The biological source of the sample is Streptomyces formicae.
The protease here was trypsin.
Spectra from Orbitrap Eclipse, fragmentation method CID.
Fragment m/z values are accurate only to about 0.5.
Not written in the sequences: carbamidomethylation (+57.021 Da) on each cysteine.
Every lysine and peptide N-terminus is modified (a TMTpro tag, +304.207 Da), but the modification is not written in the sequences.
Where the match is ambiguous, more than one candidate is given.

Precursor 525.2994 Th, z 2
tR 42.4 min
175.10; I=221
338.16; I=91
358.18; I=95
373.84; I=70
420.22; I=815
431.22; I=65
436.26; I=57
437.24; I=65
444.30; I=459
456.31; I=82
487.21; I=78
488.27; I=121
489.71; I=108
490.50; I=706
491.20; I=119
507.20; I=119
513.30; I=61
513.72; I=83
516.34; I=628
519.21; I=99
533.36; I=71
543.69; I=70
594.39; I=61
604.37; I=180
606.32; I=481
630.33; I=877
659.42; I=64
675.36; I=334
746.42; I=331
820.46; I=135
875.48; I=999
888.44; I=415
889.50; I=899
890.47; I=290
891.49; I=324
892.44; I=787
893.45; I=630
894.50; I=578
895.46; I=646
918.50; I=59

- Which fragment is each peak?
  175.10: y(1) +R | 630.33: y(6) | 420.22: b(1) +D | 533.36: b(2) +L | 604.37: b(3) +A | 675.36: b(4) +A | 746.42: b(5) +A | 875.48: b(6) +E | 358.18: y(3)-NH3 | 516.34: precursor-H2O^2

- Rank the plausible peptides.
  DLAAAER
Match probability: 90%
Could also be: DIAAAER [10%]
Leucine and isoleucine cannot be told apart here.

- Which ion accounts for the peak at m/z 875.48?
  The peak at m/z 875.48 comes from b(6), that is, the first 6 residues (DLAAAE), charge 1+.

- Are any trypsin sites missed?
  None.